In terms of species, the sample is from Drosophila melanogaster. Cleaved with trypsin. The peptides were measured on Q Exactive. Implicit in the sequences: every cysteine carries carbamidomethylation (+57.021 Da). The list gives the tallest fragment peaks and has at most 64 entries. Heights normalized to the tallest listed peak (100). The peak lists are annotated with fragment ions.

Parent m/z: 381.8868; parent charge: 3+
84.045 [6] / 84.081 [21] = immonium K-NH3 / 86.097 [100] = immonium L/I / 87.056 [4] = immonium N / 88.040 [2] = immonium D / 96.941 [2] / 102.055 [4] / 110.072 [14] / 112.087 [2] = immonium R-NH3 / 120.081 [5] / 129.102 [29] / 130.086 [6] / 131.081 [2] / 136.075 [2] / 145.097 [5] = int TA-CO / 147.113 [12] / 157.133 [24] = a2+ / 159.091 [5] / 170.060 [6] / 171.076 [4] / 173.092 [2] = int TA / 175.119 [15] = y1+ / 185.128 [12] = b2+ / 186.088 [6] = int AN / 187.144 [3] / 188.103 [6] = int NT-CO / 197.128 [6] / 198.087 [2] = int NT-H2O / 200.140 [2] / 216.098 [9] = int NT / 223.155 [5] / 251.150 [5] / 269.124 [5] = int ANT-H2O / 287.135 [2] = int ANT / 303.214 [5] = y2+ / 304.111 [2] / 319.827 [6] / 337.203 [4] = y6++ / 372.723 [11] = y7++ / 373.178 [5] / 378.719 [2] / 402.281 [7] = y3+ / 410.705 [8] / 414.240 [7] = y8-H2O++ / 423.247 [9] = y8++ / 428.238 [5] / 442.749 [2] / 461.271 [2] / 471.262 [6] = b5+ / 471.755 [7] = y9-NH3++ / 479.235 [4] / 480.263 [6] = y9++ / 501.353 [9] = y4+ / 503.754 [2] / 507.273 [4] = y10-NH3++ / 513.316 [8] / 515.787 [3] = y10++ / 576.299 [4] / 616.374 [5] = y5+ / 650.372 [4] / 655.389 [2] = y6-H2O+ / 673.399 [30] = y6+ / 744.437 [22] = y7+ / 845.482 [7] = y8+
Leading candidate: LANTAGDVVKR
Confidence in the match: almost certain, 99%
Modifications: none | Molecular formula: C48H86N16O16 | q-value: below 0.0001